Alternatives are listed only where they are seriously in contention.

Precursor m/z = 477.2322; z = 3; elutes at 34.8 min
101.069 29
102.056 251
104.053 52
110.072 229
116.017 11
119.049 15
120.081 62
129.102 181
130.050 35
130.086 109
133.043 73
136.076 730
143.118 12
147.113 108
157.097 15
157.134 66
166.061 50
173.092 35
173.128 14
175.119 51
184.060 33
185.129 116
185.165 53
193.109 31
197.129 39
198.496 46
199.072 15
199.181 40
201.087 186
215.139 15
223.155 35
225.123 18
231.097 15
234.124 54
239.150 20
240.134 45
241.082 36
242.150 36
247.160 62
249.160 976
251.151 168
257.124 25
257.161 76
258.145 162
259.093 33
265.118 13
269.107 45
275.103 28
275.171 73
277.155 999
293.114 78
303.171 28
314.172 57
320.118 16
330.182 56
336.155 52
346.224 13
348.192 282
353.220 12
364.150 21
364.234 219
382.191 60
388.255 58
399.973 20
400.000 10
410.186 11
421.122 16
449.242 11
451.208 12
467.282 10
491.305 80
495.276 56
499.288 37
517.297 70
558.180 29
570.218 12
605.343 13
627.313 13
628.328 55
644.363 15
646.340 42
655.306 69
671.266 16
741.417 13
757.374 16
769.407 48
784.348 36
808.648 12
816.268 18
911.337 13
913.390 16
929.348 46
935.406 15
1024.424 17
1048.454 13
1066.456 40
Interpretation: LLHMC(cam)EEEIQK 90%; LHLMC(cam)EEEIQK 5%
Modified residues: carbamidomethylation on C5; Molecular formula: C60H100N16O20S2; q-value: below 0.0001; Precursor neutral mass: 1428.675 Da; Residues the ladder does not order: L1-H3
Interpreted peaks (first sequence): 102.056 Imm-E; 104.053 Imm-M; 110.072 Imm-H; 129.102 y1-H2O+; 130.086 y1-NH3+; 133.043 Imm-C(cam); 147.113 y1+; 199.181 a2+; 257.161 y2-H2O+; 258.145 y2-NH3+; 275.171 y2+; 346.224 b3-H2O+; 364.234 b3+; 382.191 internal LHM; 388.255 y3+; 421.122 internal MC(cam)E; 467.282 a4+; 495.276 b4+; 499.288 y4-H2O+; 517.297 y4+; 558.180 internal HMC(cam)E; 627.313 a5+; 628.328 y5-H2O+; 646.340 y5+; 655.306 b5+; 757.374 y6-H2O+; 784.348 b6+; 913.390 b7+; 935.406 y7+; 1024.424 b8-H2O+; 1066.456 y8+

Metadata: The sample comes from Schistosoma mansoni. Recorded for this sample: material: esophageal fragment; time: adult, 45 days after mouse infection. Protease for the digest: trypsin.